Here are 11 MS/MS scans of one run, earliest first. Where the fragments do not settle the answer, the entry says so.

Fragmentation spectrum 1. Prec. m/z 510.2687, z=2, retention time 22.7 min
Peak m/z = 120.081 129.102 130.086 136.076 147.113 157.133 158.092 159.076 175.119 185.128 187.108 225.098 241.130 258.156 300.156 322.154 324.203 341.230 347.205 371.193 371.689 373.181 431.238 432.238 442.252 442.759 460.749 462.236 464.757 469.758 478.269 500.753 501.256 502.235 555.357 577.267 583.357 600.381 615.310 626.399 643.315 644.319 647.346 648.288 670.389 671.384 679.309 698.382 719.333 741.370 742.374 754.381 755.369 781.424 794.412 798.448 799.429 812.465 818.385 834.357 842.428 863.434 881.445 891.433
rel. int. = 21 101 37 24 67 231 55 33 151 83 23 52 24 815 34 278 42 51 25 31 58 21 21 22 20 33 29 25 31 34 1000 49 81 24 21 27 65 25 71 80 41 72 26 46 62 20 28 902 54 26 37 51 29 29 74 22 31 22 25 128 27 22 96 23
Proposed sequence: ALRLEDM[+15.9949]R - 98%
Error: -0.1 ppm
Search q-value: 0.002
Observed mass: 1018.523 Da
Annotated peaks:
157.133  a2
158.092  y1-NH3
175.119  y1
185.128  b2
258.156  y2-CH4SO
322.154  y2
324.203  b3-NH3
341.230  b3
373.181  y3-CH4SO
478.269  parent-CH4SO^2
555.357  a5
583.357  b5
615.310  y5-CH4SO
670.389  a6
679.309  y5
698.382  b6
781.424  b7-CH4SO
818.385  y6-NH3

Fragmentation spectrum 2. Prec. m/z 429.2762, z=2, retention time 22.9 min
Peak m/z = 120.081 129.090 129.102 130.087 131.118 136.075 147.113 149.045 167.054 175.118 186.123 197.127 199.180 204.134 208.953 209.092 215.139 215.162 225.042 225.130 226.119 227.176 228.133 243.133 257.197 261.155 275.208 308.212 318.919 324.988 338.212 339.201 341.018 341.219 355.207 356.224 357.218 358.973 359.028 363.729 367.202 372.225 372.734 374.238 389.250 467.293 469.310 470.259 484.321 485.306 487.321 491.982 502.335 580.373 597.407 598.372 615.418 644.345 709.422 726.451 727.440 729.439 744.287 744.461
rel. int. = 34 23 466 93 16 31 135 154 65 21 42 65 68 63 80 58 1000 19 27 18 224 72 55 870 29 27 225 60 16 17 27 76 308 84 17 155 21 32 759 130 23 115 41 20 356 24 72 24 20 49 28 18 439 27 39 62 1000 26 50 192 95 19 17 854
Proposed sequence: IELNIKK - 75%
Observed mass: 856.538 Da
Annotated peaks:
129.102  y1-H2O
130.087  y1-NH3
147.113  y1
215.139  a2
228.133  internal LN
243.133  b2
257.197  y2-H2O
275.208  y2
308.212  y5^2
341.219  internal LNI
363.729  y6-H2O^2
372.734  y6^2
469.310  internal LNIK
470.259  b4
484.321  y4-H2O
485.306  y4-NH3
502.335  y4
615.418  y5
726.451  y6-H2O
727.440  y6-NH3
744.461  y6

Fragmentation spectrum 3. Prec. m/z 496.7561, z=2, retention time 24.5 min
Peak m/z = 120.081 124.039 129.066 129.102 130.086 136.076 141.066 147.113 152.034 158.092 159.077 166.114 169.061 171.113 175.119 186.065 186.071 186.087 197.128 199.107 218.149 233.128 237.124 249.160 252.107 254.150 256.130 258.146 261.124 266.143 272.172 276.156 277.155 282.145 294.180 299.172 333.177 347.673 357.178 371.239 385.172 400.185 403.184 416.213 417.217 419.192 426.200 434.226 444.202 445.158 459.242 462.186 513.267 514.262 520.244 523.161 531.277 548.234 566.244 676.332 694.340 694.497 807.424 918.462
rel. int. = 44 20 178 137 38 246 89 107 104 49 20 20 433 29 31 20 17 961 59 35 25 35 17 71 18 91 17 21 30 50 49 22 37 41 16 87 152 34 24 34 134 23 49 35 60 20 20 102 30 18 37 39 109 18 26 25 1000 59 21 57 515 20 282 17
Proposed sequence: GQIYPTGEK - 99%
Error: +0.2 ppm
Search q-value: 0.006
Observed mass: 991.498 Da
Annotated peaks:
129.102  y1-H2O
130.086  y1-NH3
136.076  Y immonium
141.066  internal TG-H2O
147.113  y1
158.092  a2
159.077  internal TG
169.061  b2-NH3
171.113  internal PT-CO
186.087  b2
199.107  internal PT
233.128  internal YP-CO
249.160  internal IY-CO
256.130  internal PTG
258.146  y2-H2O
261.124  internal YP
266.143  y5^2
276.156  y2
277.155  internal IY
282.145  b3-NH3
299.172  b3
333.177  y3
347.673  y6^2
385.172  internal PTGE
416.213  y4-H2O
419.192  internal YPTG
434.226  y4
459.242  y8-H2O^2
513.267  y5-H2O
531.277  y5
676.332  y6-H2O
694.340  y6
807.424  y7
918.462  y8-NH3

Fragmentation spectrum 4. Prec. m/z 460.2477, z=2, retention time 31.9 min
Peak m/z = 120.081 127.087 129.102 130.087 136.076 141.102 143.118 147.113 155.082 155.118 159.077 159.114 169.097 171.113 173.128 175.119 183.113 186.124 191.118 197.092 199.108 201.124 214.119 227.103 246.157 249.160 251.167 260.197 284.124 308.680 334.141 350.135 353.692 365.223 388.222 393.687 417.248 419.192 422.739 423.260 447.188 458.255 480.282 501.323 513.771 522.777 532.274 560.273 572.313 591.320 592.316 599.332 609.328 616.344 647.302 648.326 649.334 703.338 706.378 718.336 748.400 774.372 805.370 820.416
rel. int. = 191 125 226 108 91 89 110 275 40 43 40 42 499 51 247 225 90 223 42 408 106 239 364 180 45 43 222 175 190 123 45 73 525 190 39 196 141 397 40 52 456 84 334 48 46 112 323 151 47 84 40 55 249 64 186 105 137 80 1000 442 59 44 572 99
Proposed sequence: VNPEGYIK - 99%
Error: -0.3 ppm
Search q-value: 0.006
Observed mass: 918.481 Da
Annotated peaks:
129.102  y1-H2O
130.087  y1-NH3
136.076  Y immonium
147.113  y1
186.124  a2
197.092  b2-NH3
214.119  b2
260.197  y2
284.124  internal PEG
350.135  internal EGY
353.692  y6^2
423.260  y3
447.188  internal PEGY
480.282  y4
560.273  internal PEGYI
591.320  y5-H2O
609.328  y5
706.378  y6
820.416  y7

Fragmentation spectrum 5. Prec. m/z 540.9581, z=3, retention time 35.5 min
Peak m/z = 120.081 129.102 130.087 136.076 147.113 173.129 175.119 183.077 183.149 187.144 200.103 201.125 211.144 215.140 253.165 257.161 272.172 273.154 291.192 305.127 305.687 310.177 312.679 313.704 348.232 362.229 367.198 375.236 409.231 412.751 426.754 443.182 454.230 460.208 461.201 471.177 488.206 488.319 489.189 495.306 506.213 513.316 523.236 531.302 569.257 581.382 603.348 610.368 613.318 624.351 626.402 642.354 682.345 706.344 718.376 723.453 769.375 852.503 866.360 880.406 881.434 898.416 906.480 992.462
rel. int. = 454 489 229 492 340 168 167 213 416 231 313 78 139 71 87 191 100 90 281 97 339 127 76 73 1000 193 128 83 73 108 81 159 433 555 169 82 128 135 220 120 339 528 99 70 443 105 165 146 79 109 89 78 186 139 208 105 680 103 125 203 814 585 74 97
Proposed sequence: LRKDPLESIDSGYK - 99%
Error: +0.4 ppm
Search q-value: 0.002
Observed mass: 1619.852 Da
Annotated peaks:
129.102  y1-H2O
130.087  y1-NH3
136.076  Y immonium
147.113  y1
253.165  b2-NH3
257.161  b4^2
305.687  b5^2
310.177  y2
362.229  b6^2
367.198  y3
426.754  b7^2
454.230  y4
495.306  b4-H2O
513.316  b4
569.257  y5
610.368  b5
682.345  y6
723.453  b6
769.375  y7
852.503  b7
880.406  y8-H2O
898.416  y8

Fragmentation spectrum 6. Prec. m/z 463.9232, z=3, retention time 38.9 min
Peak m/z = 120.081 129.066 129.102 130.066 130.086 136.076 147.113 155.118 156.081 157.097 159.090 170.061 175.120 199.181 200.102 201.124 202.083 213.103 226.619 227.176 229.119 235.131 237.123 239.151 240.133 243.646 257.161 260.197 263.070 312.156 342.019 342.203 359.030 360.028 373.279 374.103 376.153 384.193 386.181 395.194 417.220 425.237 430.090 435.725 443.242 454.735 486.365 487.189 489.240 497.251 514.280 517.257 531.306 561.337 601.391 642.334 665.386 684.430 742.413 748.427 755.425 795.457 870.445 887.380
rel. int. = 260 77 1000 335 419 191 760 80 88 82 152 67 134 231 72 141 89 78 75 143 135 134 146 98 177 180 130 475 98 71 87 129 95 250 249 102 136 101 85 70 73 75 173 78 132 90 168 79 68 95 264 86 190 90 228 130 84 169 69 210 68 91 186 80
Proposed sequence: KQWAQM[+15.9949]DIIIK - 99%
Error: -0.6 ppm
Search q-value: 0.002
Observed mass: 1388.748 Da
Annotated peaks:
120.081  b2-H2O^2
129.102  y1-H2O
130.086  y1-NH3
147.113  y1
159.090  W immonium
199.181  internal II-CO
200.102  internal AQ
201.124  internal DI-CO
227.176  internal II
229.119  internal DI
239.151  b2-H2O
240.133  b2-NH3
257.161  b2
260.197  y2
263.070  internal M[+15.9949]D
342.203  internal DII
373.279  y3
376.153  internal M[+15.9949]DI
386.181  b6-H2O^2
395.194  b6^2
443.242  b3
486.365  y4
489.240  internal M[+15.9949]DII
497.251  b4-NH3
514.280  b4
601.391  y5
642.334  b5
684.430  y6-CH4SO
748.427  y6
887.380  b7-NH3

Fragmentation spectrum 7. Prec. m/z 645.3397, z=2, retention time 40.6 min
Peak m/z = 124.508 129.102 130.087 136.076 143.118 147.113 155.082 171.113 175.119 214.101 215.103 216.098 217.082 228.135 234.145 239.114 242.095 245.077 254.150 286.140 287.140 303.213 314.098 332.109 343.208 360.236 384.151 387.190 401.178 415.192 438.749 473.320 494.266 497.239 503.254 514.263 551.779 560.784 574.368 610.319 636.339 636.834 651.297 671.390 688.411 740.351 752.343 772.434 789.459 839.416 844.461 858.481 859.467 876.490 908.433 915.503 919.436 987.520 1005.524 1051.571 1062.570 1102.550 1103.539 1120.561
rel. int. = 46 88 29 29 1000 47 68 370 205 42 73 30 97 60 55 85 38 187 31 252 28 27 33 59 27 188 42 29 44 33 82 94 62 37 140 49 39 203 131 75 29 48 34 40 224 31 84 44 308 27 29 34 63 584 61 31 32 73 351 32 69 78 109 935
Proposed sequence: HTLVVYDDLSK - 90%
Error: -1.1 ppm
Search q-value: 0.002
Observed mass: 1288.665 Da
Annotated peaks:
129.102  y1-H2O
130.087  y1-NH3
136.076  Y immonium
147.113  y1
234.145  y2
239.114  b2
636.339  parent-H2O^2
636.834  parent-NH3^2
740.351  y6
839.416  y7
1051.571  y9

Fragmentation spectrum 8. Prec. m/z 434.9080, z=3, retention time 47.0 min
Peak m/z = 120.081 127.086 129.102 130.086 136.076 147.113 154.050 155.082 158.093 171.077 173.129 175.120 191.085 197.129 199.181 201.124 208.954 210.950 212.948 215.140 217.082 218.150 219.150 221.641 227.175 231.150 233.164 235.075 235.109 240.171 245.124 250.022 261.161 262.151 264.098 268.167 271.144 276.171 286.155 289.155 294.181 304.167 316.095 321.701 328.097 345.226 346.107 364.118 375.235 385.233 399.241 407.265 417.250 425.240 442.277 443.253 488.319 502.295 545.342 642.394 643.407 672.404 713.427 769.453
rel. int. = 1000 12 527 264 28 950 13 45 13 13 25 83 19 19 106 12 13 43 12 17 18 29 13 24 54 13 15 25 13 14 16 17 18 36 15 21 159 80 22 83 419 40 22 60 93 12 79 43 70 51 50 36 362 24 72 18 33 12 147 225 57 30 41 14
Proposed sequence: LIESM[+15.9949]APGIISR - 99%
Error: +0.6 ppm
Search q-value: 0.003
Observed mass: 1301.702 Da
Annotated peaks:
158.093  y1-NH3
175.120  y1
199.181  a2
227.175  b2
245.124  y2-NH3
262.151  y2
321.701  y6^2
375.235  y3
425.240  b4-H2O
443.253  b4
488.319  y4
545.342  y5
642.394  y6
713.427  y7

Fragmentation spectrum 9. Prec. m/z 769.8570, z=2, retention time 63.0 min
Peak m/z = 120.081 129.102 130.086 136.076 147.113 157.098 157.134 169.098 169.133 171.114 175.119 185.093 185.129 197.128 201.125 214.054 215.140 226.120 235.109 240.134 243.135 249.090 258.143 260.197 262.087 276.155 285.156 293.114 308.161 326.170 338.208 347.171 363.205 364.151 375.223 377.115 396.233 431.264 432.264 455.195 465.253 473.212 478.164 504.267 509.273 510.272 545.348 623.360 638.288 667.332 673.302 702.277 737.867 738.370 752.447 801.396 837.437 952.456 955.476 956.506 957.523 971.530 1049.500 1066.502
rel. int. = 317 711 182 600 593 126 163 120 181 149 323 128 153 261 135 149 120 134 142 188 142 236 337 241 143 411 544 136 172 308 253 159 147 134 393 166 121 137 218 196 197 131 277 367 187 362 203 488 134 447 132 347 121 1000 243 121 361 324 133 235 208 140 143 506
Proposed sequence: [-17.0265]-QITM[+15.9949]NDVAYEVEK - 99%
Error: +1.6 ppm
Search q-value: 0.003
Observed mass: 1537.699 Da
Annotated peaks:
129.102  y1-H2O
130.086  y1-NH3
136.076  Y immonium
147.113  y1
171.114  internal VA
197.128  a2
215.140  internal IT
235.109  internal AY
249.090  internal TM[+15.9949]
258.143  y2-H2O
262.087  internal M[+15.9949]N
276.155  y2
293.114  internal YE
308.161  b3-H2O
326.170  b3
364.151  internal AYE
375.223  y3
377.115  internal M[+15.9949]ND
455.195  b4-H2O
473.212  b4
478.164  internal TM[+15.9949]ND
504.267  y4
667.332  y5
702.277  b6
738.370  y6
837.437  y7
952.456  y8
1066.502  y9

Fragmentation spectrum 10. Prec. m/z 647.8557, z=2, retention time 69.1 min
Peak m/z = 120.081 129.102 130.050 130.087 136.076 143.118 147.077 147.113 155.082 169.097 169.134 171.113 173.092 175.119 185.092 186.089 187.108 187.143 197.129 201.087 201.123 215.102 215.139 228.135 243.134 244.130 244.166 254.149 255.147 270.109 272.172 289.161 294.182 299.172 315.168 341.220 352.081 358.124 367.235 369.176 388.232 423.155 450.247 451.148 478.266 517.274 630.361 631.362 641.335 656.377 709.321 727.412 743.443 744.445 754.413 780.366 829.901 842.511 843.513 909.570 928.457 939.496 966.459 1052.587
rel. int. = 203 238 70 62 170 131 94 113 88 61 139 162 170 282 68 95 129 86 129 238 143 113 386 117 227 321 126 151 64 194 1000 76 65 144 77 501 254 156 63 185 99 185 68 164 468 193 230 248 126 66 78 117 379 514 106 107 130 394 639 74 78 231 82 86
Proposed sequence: ELIGQLYPSFK - 99%
Error: -0.0 ppm
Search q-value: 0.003
Observed mass: 1293.697 Da
Annotated peaks:
120.081  F immonium
129.102  y1-H2O
130.087  y1-NH3
136.076  Y immonium
147.113  y1
215.139  a2
243.134  b2
294.182  y2
478.266  y4
641.335  y5
754.413  y6
939.496  y8
1052.587  y9

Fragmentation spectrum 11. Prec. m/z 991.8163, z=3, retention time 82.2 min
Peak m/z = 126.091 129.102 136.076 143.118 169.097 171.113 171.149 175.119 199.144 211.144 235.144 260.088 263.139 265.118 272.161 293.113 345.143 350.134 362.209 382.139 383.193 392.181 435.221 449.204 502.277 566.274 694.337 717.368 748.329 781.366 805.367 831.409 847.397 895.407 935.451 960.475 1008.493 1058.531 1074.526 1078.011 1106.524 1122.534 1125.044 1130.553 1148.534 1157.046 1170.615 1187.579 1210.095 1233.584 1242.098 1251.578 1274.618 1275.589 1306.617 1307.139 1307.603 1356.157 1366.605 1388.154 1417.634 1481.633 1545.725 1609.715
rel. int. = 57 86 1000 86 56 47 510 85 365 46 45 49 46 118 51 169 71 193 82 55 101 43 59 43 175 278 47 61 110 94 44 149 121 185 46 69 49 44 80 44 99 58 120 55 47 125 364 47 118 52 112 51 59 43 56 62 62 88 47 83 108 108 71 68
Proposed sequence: VVYEGLTGGLDFLKDDENINSQPFM[+15.9949]R - 99%
Error: +1.5 ppm
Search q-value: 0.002
Observed mass: 2972.427 Da
Annotated peaks:
136.076  Y immonium
143.118  internal GL-CO
171.113  internal GL
171.149  a2
175.119  y1
199.144  b2
235.144  internal VY-CO
263.139  internal VY
265.118  internal YE-CO
272.161  internal GLT
293.113  internal YE
350.134  internal YEG
362.209  b3
392.181  internal VYE
449.204  internal VYEG
502.277  y4-CH4SO
566.274  y4
694.337  y5
717.368  y6-CH4SO
781.366  y6
805.367  y13^2
831.409  y7-CH4SO
895.407  y7
935.451  y15^2
1008.493  y8
1058.531  y9-CH4SO
1074.526  y19-CH4SO^2
1078.011  y18^2
1106.524  y19^2
1122.534  y9
1125.044  y20-CH4SO^2
1148.534  y20-NH3^2
1157.046  y20^2
1187.579  y10-CH4SO
1210.095  y22-CH4SO^2
1242.098  y22^2
1251.578  y10
1274.618  y23-CH4SO^2
1306.617  y23^2
1356.157  y24-CH4SO^2
1366.605  y11
1388.154  y24^2
1417.634  y12-CH4SO
1481.633  y12
1545.725  y13-CH4SO
1609.715  y13

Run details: The study surveys histone post-translational modifications across brown algae and an outgroup to trace chromatin evolution. Histones from fertile gametophytes of several species were profiled by mass spectrometry to identify modifications, alongside ChIP-seq and RNA-seq. The sample: organism: Undaria pinnatifida; medium: Provasoli enriched seawater; extract: acid-extracted histones, in-gel trypsin digest; method: Orbitrap Astral, data-dependent acquisition. Enzyme: trypsin. The experiment used HCD for fragmentation.